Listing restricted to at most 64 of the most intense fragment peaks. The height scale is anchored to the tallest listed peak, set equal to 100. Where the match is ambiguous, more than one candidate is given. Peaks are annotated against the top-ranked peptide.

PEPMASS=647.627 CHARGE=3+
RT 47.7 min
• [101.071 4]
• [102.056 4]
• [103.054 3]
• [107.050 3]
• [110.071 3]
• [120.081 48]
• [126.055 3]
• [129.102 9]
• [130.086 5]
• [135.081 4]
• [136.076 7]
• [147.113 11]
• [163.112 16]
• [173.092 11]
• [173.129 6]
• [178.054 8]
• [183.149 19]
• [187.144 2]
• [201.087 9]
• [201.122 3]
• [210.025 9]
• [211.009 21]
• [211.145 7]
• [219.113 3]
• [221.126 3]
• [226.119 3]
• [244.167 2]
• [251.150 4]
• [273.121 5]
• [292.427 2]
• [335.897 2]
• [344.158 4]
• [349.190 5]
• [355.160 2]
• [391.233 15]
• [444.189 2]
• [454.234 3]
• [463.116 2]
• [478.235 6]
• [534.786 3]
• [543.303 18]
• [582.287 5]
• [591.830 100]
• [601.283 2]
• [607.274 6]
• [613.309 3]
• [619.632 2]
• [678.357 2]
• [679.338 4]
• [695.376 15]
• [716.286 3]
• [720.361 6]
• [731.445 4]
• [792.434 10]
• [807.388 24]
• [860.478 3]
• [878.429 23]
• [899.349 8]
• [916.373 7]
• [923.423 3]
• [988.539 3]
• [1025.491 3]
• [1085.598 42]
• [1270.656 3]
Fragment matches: [(101.071, "Q immonium"), (102.056, "E immonium"), (120.081, "F immonium"), (129.102, "y1-H2O"), (130.086, "y1-NH3"), (147.113, "y1"), (173.092, "a2"), (201.087, "b2"), (273.121, "SGQ internal"), (344.158, "SGQA internal"), (349.190, "y3"), (478.235, "y4"), (607.274, "y5"), (720.361, "y6"), (807.388, "y7"), (878.429, "y8"), (899.349, "b10-NH3"), (916.373, "b10"), (1025.491, "y9")]
ID: AESGQASGNNFASLEEAMK
Chance of being right: 0.99
PTMs: none
Elemental formula: C79H125N23O32S
Monoisotopic mass: 1939.8582 Da
Residues the ladder does not order: A1-E2, S3-N10, A17-M18
Likely co-fragmented peptide: IPPQEVQIPFK (2+), giving b2 211.145, y3 391.233, y6 731.445, y8 988.539, y9 1085.598

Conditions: The protein sample was treated with trypsin for digestion. Fragmentation was carried out by HCD, with Q Exactive as the instrument.